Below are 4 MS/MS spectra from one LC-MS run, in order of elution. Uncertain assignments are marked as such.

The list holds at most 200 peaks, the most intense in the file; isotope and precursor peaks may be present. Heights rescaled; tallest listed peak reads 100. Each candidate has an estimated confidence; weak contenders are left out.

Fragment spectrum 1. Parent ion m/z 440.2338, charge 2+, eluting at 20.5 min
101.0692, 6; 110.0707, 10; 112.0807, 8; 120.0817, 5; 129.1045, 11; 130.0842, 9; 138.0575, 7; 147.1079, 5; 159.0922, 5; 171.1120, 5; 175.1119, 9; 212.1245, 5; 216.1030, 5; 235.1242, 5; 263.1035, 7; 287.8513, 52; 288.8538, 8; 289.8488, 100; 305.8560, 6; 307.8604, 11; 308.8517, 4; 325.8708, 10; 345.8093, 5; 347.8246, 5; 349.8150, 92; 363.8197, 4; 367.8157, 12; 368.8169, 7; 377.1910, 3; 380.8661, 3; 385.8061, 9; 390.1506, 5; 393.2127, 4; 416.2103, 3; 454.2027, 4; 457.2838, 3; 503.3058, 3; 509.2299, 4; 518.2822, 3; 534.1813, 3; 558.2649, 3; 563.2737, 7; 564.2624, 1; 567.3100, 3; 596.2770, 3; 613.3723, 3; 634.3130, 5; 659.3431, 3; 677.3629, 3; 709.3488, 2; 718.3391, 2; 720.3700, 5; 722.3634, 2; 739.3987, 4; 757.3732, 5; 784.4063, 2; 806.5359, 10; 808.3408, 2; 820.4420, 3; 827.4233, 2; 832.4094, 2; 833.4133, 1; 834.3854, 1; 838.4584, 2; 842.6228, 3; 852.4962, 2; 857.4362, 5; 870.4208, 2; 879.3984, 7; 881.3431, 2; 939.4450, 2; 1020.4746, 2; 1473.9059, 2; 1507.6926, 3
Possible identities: no confident match

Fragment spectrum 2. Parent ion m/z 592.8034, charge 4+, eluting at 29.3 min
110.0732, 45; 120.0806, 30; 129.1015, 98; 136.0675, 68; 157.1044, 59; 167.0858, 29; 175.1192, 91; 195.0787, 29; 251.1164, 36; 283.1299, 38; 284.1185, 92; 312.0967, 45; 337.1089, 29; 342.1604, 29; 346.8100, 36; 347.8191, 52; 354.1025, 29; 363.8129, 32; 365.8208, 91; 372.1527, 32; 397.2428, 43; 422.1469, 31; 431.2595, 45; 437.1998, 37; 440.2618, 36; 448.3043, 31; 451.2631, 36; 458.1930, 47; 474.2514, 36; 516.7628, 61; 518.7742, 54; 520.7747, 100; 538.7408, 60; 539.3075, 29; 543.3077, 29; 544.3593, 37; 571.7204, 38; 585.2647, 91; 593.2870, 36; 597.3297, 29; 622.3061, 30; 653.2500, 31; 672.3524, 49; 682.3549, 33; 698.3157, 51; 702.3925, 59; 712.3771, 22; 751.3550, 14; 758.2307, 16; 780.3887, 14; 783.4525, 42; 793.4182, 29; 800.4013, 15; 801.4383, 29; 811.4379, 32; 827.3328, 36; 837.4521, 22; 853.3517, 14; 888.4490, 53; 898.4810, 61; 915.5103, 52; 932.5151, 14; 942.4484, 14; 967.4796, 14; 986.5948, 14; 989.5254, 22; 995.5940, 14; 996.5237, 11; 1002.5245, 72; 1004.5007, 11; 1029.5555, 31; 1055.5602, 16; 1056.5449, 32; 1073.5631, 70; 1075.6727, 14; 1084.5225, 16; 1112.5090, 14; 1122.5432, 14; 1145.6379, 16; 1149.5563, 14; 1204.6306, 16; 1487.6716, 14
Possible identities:
  LLKGHFDPSNDAASDQQLQKR	0.80
  none of these	0.20
Peak labels:
y1: 175.1192
y8: 1002.5245
y9: 1073.5631
y7-NH3: 898.4810
y7: 915.5103
immonium H: 110.0732
y6-NH3: 783.4525
y4: 544.3593
b7: 811.4379
y9-NH3: 1056.5449
immonium F: 120.0806
b7-H2O: 793.4182
y9-H2O: 1055.5602

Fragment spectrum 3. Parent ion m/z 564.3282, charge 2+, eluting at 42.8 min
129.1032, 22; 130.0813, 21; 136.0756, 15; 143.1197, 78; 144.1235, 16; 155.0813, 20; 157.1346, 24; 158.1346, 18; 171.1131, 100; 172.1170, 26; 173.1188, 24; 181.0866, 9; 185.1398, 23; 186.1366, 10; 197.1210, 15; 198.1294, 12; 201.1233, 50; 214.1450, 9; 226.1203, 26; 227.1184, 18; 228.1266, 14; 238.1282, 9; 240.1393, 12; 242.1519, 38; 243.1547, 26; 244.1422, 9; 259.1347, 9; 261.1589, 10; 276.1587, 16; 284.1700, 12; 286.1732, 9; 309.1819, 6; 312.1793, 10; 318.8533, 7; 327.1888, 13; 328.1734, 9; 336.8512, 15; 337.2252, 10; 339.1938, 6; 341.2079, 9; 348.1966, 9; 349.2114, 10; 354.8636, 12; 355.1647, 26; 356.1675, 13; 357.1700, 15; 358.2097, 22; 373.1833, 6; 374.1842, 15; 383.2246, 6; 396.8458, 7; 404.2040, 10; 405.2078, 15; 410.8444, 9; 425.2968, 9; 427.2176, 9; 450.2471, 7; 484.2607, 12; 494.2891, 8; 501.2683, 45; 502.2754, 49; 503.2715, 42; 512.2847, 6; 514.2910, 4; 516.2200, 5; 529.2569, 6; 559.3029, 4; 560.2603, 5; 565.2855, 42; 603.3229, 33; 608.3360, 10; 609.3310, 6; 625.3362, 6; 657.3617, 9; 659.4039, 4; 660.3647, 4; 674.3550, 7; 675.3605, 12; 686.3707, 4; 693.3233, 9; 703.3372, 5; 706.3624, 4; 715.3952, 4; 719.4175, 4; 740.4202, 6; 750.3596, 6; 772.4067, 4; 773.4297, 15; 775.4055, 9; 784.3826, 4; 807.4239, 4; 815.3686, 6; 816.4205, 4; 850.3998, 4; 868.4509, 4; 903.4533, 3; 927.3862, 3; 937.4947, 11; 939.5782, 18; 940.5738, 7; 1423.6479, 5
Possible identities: no confident match

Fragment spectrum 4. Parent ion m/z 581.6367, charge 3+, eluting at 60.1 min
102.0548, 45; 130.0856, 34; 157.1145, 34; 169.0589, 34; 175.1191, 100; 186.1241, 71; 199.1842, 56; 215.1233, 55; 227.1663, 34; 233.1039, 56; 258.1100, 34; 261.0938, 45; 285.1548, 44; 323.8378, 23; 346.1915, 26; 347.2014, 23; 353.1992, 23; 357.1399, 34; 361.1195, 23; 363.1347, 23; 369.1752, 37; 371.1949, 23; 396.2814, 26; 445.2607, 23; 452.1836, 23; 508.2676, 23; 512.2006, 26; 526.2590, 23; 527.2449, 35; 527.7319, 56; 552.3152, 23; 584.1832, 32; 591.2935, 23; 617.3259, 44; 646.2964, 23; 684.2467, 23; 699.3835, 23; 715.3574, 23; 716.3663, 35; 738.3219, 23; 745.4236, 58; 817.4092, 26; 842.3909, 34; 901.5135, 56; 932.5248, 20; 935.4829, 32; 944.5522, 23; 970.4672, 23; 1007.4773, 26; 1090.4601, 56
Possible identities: unidentified

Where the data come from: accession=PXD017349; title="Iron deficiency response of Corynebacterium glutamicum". Species: Corynebacterium glutamicum ATCC 13032. Conditions of this sample: strain: ATCC 13032; genotype: wild type; material: cells; medium: glucose minimal medium; time: late exponential phase; treatment: regular iron; dose: 36 µM iron. Proteins were cut into peptides with trypsin. The mass spectrometer used for acquisition was TripleTOF 6600.